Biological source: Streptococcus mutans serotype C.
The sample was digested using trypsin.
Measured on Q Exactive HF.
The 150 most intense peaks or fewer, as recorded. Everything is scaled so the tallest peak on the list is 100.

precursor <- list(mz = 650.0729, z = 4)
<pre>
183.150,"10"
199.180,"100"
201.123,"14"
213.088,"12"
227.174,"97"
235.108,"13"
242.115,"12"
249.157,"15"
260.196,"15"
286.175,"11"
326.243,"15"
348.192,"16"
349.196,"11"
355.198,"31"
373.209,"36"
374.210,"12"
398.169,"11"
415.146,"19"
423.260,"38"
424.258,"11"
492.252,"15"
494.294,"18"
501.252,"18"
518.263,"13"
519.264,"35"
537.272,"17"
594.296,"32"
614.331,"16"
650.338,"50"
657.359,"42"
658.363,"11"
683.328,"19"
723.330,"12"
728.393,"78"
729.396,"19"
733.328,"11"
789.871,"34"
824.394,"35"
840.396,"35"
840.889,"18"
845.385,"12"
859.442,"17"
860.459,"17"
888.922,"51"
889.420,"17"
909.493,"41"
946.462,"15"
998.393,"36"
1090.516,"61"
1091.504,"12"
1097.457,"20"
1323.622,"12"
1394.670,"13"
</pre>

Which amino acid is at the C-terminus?
K = lysine.

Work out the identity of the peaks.
199.18: a2 | 213.09: int PD | 227.17: b2 | 235.11: int AY | 260.20: y2 | 326.24: b3 | 348.19: int AYL | 398.17: int YAY | 415.15: int PDSD | 423.26: y3 | 494.29: y4 | 657.36: y5 | 658.36: y5 iso1 | 728.39: y6 | 729.40: y6 iso1 | 859.44: y7 | 909.49: b8 | 946.46: y8 | 1090.52: y10 | 1323.62: b12 | 1394.67: b13

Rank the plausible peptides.
ILVFGHQNPDSDAIGSSMAYAYLK
Chance of being right: 0.99